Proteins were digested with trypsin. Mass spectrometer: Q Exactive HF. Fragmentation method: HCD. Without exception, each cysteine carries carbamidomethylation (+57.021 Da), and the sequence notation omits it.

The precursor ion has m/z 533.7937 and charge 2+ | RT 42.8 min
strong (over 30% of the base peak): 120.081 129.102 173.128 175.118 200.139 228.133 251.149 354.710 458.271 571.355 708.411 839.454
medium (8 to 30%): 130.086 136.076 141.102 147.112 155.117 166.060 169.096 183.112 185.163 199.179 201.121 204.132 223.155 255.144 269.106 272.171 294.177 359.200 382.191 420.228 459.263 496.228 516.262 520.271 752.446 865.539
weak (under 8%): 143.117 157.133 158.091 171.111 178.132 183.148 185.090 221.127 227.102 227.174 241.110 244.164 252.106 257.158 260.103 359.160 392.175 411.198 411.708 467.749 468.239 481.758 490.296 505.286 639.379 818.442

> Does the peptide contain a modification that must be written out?
No, there is none to report.

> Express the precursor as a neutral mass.
Subtract 1.00728 from the m/z and multiply the result by 2: 1065.573 Da.

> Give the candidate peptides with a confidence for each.
NLMHLVSPR (99%)

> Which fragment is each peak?
175.12 y1+, 272.17 y2+, 359.20 y3+, 458.27 y4+, 571.36 y5+, 708.41 y6+, 354.71 y6++, 839.45 y7+, 420.23 y7++, 228.13 b2+, 496.23 b4+, 158.09 y1-NH3+, 255.14 y2-NH3+, 221.13 y4-NH3++, 200.14 a2+, 468.24 a4+, 185.09 int(SP), 223.16 int(HL-CO), 241.11 int(MH-CO), 251.15 int(HL), 269.11 int(MH), 382.19 int(LMH)

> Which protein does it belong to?
Beclin 1-associated autophagy-related key regulator (Atg14, Q8CDJ3), residues 377 to 385.